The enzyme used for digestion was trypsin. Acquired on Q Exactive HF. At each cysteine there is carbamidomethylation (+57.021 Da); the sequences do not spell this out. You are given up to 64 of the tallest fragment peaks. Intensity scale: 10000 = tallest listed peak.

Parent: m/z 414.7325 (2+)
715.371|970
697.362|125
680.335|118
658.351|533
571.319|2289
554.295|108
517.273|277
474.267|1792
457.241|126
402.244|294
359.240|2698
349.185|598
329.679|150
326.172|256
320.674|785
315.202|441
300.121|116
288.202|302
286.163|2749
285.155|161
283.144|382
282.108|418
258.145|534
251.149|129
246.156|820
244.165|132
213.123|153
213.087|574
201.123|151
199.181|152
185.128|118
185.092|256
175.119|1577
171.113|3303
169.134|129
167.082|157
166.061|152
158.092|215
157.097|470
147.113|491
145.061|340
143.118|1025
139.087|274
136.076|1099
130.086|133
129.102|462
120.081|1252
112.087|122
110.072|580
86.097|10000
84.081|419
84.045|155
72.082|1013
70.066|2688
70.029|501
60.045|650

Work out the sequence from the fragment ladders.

For precursor m/z 414.7325 and charge 2+: neutral mass 827.450 Da.

The y series goes from the C-terminus, and its starting value is water plus a proton (19.018):
y1 175.119: +156.101 = R
y2 246.156: +71.037 = A
y3 359.240: +113.084 = L/I
y4 474.267: +115.027 = D
y5 571.319: +97.052 = P
y6 658.351: +87.032 = S
y7 715.371: +57.020 = G
Delta mass, final y ion to intact peptide (MH+): 113.09 = L/I

b series read N-terminus first; origin at a proton (1.007):
b2 171.113: +170.106 = a mass that would fit A + V, or G + L/I
b3 258.145: +87.032 = S

The assignment is LGSPDLAR, and calculation gives its mass as 827.450 Da. The ladders do not distinguish L from I.

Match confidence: 0.99
Fragment annotation: 60.045 is imm S, 70.066 is imm P, 86.097 is imm L/I, 112.087 is imm R-NH3, 143.118 is a2, 145.061 is internal GS, 157.097 is internal SP-CO, 158.092 is y1-NH3, 167.082 is internal SP-H2O, 171.113 is b2, 175.119 is y1, 185.092 is internal SP, 185.128 is internal LA, 213.087 is internal PD, 246.156 is y2, 258.145 is b3, 282.108 is internal SPD-H2O, 286.163 is y5^2, 300.121 is internal SPD, 320.674 is y6-H2O^2, 326.172 is internal PDL, 329.679 is y6^2, 349.185 is y7-H2O^2, 359.240 is y3, 457.241 is y4-NH3, 474.267 is y4, 554.295 is y5-NH3, 571.319 is y5, 658.351 is y6, 697.362 is y7-H2O, 715.371 is y7